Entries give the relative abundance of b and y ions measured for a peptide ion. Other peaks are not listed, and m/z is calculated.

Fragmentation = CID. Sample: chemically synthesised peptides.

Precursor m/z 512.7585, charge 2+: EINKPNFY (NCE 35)
182.081 [64] y1
243.134 [19] b2
329.150 [23] y2
357.177 [3] b3
391.695 [18] y6++
422.222 [15] b7++
443.193 [2] y3
448.237 [2] y7++
485.272 [13] b4
540.245 [100] y4
668.340 [26] y5
696.367 [5] b6
782.383 [41] y6
843.436 [29] b7

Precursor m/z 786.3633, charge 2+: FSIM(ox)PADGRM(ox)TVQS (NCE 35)
234.108 [3] y2
333.177 [1] y3
348.192 [6] b3
495.227 [37] b4
496.237 [6] b9++
539.253 [7] y10++
569.755 [1] b10++
581.260 [7] y5
592.280 [3] b5
612.771 [23] y11++
620.278 [2] b11++
663.317 [12] b6
669.313 [20] y12++
712.829 [3] y13++
733.842 [65] b13++
737.361 [3] y6
778.344 [8] b7
794.383 [13] y7
909.409 [11] y8
980.447 [2] y9
991.467 [5] b9
1077.499 [100] y10
1138.502 [2] b10
1224.535 [7] y11
1239.550 [4] b11
1338.618 [30] b12

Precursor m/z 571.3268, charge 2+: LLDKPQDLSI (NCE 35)
219.134 [43] y2
227.175 [20] b2
332.218 [5] y3
342.202 [13] b3
405.721 [8] b7++
447.245 [5] y4
458.243 [9] y8++
462.263 [26] b8++
470.297 [12] b4
505.779 [88] b9++
514.785 [19] y9++
672.356 [17] y6
695.409 [11] b6
800.451 [13] y7
810.436 [17] b7
915.478 [81] y8
923.520 [100] b8
1010.552 [29] b9
1028.562 [4] y9

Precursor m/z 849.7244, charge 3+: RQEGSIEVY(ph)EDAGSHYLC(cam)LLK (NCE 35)
260.197 [4] y2
285.167 [5] b2
323.701 [2] y5++
336.177 [1] b6++
373.281 [17] y3
400.698 [3] b7++
405.233 [2] y6++
414.210 [14] b3
450.233 [3] b8++
471.231 [5] b4
473.763 [18] y7++
517.279 [13] y8++
533.312 [24] y4
545.789 [17] y9++
558.263 [12] b5
581.308 [59] y10++
636.269 [7] b10++
638.821 [15] y11++
646.396 [31] y5
671.347 [30] b6
693.782 [9] b11++
703.343 [14] y12++
729.301 [9] b12++
757.812 [13] b13++
800.390 [100] b7
801.328 [38] b14++
809.459 [58] y6
824.857 [27] y13++
869.857 [16] b15++
874.392 [15] y14++
899.458 [52] b8
938.913 [7] y15++
946.518 [24] y7
951.389 [39] b16++
995.455 [7] y16++
1007.931 [36] b17++
1033.550 [24] y8
1038.971 [7] y17++
1067.482 [7] y18++
1087.946 [45] b18++
1090.571 [44] y9
1132.003 [8] y19++
1142.488 [14] b9
1144.488 [58] b19++
1161.609 [18] y10
1196.032 [2] y20++
1201.030 [19] b20++
1271.530 [9] b10
1276.635 [11] y11
1386.557 [40] b11
1405.678 [6] y12
1457.594 [10] b12
1514.616 [7] b13
1601.648 [2] b14
1648.708 [4] y13

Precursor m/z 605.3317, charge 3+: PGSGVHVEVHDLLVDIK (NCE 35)
242.114 [3] b3
260.197 [21] y2
299.135 [1] b4
375.224 [1] y3
382.190 [3] b8++
398.203 [2] b5
431.725 [2] b9++
474.292 [2] y4
476.777 [7] y8++
500.254 [5] b10++
526.311 [9] y9++
535.262 [4] b6
557.767 [7] b11++
587.376 [18] y5
590.832 [6] y10++
614.309 [7] b12++
634.331 [2] b7
640.366 [3] y11++
670.852 [12] b13++
700.460 [4] y6
708.896 [9] y12++
720.386 [9] b14++
758.430 [2] y13++
763.373 [6] b8
777.899 [100] b15++
786.941 [2] y14++
815.487 [7] y7
830.457 [7] y15++
834.441 [4] b16++
858.968 [12] y16++
862.442 [4] b9
952.546 [3] y8
999.501 [1] b10

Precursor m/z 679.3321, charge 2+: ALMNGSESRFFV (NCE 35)
265.155 [18] y2
392.703 [2] y6++
412.223 [8] y3
430.212 [4] b4
473.724 [4] b9++
487.233 [2] b5
547.258 [24] b10++
568.324 [6] y4
574.265 [6] b6
587.271 [18] y10++
620.793 [100] b11++
655.356 [25] y5
703.308 [2] b7
784.399 [8] y6
871.431 [2] y7
928.452 [14] y8
946.441 [16] b9
1042.495 [16] y9
1093.510 [25] b10
1173.536 [6] y10
1240.578 [4] b11

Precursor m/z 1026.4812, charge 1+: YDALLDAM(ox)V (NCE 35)
336.159 [1] y3
350.135 [3] b3
451.186 [5] y4
463.219 [3] b4
564.270 [19] y5
576.303 [13] b5
677.354 [13] y6
691.330 [19] b6
748.391 [12] y7
762.367 [45] b7
863.418 [2] y8
909.402 [100] b8

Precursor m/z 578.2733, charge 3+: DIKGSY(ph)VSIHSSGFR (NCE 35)
175.119 [17] y1
229.118 [1] b2
322.187 [1] y2
345.670 [13] y6++
357.213 [2] b3
372.652 [15] b6++
379.209 [2] y3
402.212 [2] y7++
414.235 [2] b4
445.728 [3] y8++
466.241 [7] y4
495.262 [3] y9++
501.267 [2] b5
522.244 [5] b9++
553.273 [28] y5
590.774 [4] b10++
616.777 [2] y10++
634.290 [2] b11++
660.293 [8] y11++
688.803 [100] y12++
690.332 [15] y6
744.296 [4] b6
752.851 [21] y13++
779.851 [1] b14++
803.416 [2] y7
843.365 [2] b7
890.448 [3] y8
930.397 [2] b8
989.516 [1] y9
1043.481 [4] b9